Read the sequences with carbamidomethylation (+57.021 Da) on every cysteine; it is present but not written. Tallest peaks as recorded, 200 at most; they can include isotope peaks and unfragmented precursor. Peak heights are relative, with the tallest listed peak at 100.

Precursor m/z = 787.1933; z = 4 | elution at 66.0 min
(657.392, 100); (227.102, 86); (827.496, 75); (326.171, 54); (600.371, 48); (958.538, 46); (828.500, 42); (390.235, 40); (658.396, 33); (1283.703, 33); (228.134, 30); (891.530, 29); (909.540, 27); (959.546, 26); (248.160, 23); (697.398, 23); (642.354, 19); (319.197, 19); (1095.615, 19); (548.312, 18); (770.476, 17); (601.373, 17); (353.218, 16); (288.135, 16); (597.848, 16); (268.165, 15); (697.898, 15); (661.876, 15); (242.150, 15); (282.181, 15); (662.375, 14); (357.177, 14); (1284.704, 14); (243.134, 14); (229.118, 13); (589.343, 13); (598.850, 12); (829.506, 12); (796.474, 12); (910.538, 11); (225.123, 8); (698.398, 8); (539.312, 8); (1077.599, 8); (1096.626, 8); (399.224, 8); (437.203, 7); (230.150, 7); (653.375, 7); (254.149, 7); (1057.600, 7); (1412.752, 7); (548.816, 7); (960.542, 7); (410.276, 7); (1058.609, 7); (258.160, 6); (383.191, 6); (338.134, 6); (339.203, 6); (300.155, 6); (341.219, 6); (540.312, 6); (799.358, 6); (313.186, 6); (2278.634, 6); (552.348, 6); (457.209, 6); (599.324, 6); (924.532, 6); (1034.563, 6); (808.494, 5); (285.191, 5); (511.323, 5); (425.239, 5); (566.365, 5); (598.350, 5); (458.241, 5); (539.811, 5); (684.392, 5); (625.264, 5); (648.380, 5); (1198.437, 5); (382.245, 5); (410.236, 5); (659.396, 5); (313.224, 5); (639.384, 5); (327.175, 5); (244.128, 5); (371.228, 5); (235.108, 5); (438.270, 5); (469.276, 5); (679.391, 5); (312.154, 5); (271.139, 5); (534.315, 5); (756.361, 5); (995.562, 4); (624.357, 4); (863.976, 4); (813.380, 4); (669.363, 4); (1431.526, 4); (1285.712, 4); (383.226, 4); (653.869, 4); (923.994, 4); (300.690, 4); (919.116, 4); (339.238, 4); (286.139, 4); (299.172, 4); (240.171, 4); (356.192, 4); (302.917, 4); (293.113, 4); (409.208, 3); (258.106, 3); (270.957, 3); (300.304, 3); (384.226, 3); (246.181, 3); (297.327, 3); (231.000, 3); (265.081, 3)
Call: ELGVKPLATWVAGALAGVEPEVMGLGPIAATK, probability 0.99
Modifications: none
Elemental formula: C144H237N35O41S
Monoisotopic mass: 3144.7257 Da
Mass error: +5.8 ppm
Backbone bonds with an ion: 20 of 31
Observed mass: 3144.744 Da
Marked peaks:
  225.12 b2-18
  227.10 EP internal
  228.13 VAG internal
  229.12 VE internal
  230.15 y2-18
  242.15 GAL internal
  243.13 b2
  244.13 AAT internal
  248.16 y2
  268.17 LGP internal
  282.18 PLA internal
  285.19 GVK internal
  286.14 GVE internal
  288.14 TW internal
  299.17 VAGA internal
  300.16 b3
  300.69 y6^2
  313.19 AGAL internal
  319.20 y3
  326.17 VEP internal
  327.18 VEP internal 13C
  339.20 GPIA internal
  339.24 KPL internal
  341.22 LAGV internal
  353.22 PIAA internal
  357.18 AGVE internal
  371.23 a4
  382.25 GVKP internal
  383.19 GVEP internal
  383.23 PLAT internal
  390.24 y4
  399.22 b4
  410.28 KPLA internal
  457.21 PEVM internal
  458.24 ATWV internal
  539.31 b10-18^2
  539.81 b10-18^2 13C
  540.31 b10-18^2 13C2
  548.31 b10^2
  548.82 b10^2 13C
  597.85 b11^2
  598.35 b11^2 13C
  600.37 y6
  601.37 y6 13C
  624.36 b12-18^2
  639.38 y7-18
  642.35 y13^2
  657.39 y7
  658.40 y7 13C
  659.40 y7 13C2
  661.88 b13^2
  662.38 b13^2 13C
  697.40 b14^2
  697.90 b14^2 13C
  698.40 b14^2 13C2
  770.48 y8
  808.49 b8
  827.50 y9
  828.50 y9 13C
  829.51 y9 13C2
  891.53 b9-18
  909.54 b9
  910.54 b9 13C
  958.54 y10
  959.55 y10 13C
  960.54 y10 13C2
  1057.60 y11
  1058.61 y11 13C
  1077.60 b10-18
  1095.62 b10
  1096.63 b10 13C
  1283.70 y13
  1284.70 y13 13C
  1285.71 y13 13C2
  1412.75 y14

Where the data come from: Cleavage enzyme: trypsin. Spectra were recorded on Q Exactive using HCD fragmentation.